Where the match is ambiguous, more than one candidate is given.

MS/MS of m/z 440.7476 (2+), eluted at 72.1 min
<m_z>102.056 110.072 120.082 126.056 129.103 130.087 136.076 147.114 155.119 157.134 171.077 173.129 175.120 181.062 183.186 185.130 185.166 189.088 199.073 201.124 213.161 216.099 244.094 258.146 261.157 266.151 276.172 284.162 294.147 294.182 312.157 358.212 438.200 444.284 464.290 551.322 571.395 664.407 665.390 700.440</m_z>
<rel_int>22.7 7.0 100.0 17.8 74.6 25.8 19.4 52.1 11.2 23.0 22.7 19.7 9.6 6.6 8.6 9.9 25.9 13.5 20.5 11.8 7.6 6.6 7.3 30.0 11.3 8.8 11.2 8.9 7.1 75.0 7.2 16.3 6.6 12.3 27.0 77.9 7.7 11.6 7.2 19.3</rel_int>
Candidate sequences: {"ESISGIFK": 0.90}
Formula: C40H65N9O13
Error: +11.9 ppm
Bond coverage: 5 of 7
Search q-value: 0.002
Protein match: Altered inheritance of mitochondria protein 19, mitochondrial (CAALFM_CR06820WA, A0A1D8PTC9)
Protein positions: 135-142
Observed mass: 879.481 Da
Ion assignments:
120.082  imm(F)
551.322  y5
294.182  y2
129.103  y1-H2O
147.114  y1
258.146  int(ISG)
464.290  y4
130.087  y1-NH3
102.056  a1
199.073  b2-H2O
173.129  int(SI-CO)
189.088  a2
201.124  int(SI)
664.407  y6
276.172  y2-H2O
312.157  b3-H2O

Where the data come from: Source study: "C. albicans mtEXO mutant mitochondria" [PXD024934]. The biological material was derived from Candida albicans. Recorded for this sample: material: isolated mitochondria; extract: FASP trypsin digest. The digesting enzyme was trypsin. Mass spectrometer LTQ Orbitrap Elite, fragmentation HCD.